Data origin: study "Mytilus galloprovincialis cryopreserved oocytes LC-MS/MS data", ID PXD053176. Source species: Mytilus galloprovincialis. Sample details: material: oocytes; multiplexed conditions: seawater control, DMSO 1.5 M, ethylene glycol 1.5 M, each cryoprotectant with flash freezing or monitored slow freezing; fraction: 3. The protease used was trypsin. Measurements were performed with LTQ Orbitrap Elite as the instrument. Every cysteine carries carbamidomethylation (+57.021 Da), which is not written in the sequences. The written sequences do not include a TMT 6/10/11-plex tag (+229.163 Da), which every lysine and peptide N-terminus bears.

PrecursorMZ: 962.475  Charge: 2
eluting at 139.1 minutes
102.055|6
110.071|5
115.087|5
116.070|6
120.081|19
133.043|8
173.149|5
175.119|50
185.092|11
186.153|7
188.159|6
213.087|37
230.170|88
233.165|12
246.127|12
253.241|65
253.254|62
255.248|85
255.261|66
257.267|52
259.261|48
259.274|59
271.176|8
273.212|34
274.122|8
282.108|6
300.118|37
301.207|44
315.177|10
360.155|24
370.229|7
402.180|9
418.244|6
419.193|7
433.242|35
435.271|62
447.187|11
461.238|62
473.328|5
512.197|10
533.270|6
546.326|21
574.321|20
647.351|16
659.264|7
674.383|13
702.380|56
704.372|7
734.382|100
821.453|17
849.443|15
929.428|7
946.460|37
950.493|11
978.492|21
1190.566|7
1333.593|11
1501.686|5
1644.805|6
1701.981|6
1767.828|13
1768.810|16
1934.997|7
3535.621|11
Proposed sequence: ACIQFEPDSPDFIR - 99%
Calculated monoisotopic mass: 1922.9399 Da
Backbone bonds with an ion: 10 of 13
Source protein: Small subunit ribosomal protein S22 (MGAL_10B065374, A0A8B6G750)
Position in protein: 209-222
Labelled peaks:
175.119,y1
435.271,y3
647.351,y5
734.382,y6
946.460,y8
301.207,b1
461.238,b2
574.321,b3
702.380,b4
849.443,b5
978.492,b6
1190.566,b8
271.176,y2-NH3
418.244,y3-NH3
533.270,y4-NH3
929.428,y8-NH3
1333.593,y11-NH3
273.212,a1
433.242,a2
546.326,a3
674.383,a4
821.453,a5
950.493,a6
185.092,int SP
213.087,int PD
246.127,int CI-CO
274.122,int CI
282.108,int PDS-H2O
300.118,int PDS
360.155,int PDF
402.180,int CIQ
447.187,int SPDF
512.197,int PDSPD
659.264,int PDSPDF
102.055,E immonium
120.081,F immonium
133.043,C(cam) immonium
230.170,whole tag